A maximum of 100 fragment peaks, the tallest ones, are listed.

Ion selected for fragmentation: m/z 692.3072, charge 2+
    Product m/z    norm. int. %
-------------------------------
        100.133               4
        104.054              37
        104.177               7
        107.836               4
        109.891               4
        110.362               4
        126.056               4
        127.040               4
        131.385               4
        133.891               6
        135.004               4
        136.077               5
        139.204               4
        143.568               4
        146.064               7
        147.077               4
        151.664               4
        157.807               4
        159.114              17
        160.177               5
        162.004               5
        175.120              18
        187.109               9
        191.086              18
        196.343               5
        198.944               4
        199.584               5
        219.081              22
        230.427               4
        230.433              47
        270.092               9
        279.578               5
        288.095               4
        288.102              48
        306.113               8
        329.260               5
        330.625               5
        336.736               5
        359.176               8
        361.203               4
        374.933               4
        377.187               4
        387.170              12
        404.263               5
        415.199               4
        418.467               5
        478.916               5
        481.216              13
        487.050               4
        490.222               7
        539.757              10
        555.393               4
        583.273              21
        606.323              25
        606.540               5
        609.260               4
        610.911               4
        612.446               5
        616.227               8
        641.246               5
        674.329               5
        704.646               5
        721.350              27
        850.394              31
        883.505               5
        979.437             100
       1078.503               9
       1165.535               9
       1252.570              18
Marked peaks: y(1) at 175.120, y(3) at 404.263, y(5) at 606.323, y(6) at 721.350, y(7) at 850.394, y(8) at 979.437, y(8)++ at 490.222, y(9) at 1078.503, y(9)++ at 539.757, y(10) at 1165.535, y(10)++ at 583.273, y(11) at 1252.570, b(2) at 219.081, b(3) at 306.113, y(8)-H2O++ at 481.216, b(3)-H2O at 288.102, b(4)-H2O at 387.170, a(2) at 191.086, internal SV-CO at 159.114, internal SV at 187.109, M immonium at 104.054
Matches: {"MSSVEEDSDTKR": "high"}
Calculated monoisotopic mass: 1382.5984 Da | Precursor error: +1.1 ppm | Explained intensity: 63% | Bonds covered: 9 of 11 | Taxon: Mus musculus | Order not shown by the fragments: S8-D9, T10-K11

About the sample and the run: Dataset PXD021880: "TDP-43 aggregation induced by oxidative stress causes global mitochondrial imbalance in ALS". The sample was obtained from Mus musculus. The digest was prepared with trypsin. These spectra were measured on Q Exactive HF. Fragment peaks have been charge-reduced to 1+ wherever their charge could be determined.